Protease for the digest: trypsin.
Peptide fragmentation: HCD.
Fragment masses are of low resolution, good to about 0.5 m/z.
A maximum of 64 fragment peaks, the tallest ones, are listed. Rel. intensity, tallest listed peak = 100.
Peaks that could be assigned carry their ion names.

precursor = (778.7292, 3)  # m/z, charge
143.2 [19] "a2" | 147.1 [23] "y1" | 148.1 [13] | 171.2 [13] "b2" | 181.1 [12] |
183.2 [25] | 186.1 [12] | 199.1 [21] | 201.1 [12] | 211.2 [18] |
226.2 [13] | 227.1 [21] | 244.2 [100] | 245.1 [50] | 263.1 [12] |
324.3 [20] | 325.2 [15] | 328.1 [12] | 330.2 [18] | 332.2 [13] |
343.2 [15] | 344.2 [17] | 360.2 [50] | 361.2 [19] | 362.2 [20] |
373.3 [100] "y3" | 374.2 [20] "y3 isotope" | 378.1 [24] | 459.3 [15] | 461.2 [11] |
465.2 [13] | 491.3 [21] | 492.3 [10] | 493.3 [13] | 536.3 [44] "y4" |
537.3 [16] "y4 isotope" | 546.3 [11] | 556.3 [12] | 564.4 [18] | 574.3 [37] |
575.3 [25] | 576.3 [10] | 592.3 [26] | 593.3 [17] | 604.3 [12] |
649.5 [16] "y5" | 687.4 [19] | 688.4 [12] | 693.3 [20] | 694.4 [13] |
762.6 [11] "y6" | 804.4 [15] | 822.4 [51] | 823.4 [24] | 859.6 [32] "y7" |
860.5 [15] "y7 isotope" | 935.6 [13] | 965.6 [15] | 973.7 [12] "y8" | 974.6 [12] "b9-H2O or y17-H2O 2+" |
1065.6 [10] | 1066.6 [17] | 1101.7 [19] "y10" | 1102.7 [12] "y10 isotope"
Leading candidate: GIPTYMAEEIQGANPILYPEK [85%]
Modified residues: none; Calculated monoisotopic mass: 2333.1613 Da; Cleavages seen: 9 of 20; Observed mass: 2333.166 Da